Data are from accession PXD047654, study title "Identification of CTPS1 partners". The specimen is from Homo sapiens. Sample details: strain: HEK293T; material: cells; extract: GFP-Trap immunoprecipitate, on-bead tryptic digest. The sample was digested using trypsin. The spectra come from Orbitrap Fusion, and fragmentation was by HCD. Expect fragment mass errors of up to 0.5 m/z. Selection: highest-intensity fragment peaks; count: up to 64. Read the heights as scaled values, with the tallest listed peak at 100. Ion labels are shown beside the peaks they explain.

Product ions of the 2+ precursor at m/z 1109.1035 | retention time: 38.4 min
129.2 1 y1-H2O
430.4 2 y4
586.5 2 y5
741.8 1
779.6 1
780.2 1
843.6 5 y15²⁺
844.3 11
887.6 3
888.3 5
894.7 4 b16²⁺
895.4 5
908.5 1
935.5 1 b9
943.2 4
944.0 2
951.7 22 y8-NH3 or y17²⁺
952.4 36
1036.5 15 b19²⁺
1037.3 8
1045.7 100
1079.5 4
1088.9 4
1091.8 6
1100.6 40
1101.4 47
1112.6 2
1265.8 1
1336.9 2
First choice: ISDSEGFKANLSLLRRPGEK, 90%
PTMs: none
Molecular formula: C96H161N29O31
Monoisotopic mass: 2216.1913 Da
Precursor mass error: +0.5 ppm
Intensity explained: 15%
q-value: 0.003
Protein: Splicing factor, proline- and glutamine-rich (SFPQ, P23246)
Species: Homo sapiens
Observed mass: 2216.192 Da
Stretches of unproven order: I1-E5, G6-A9, N10-R15, P17-E19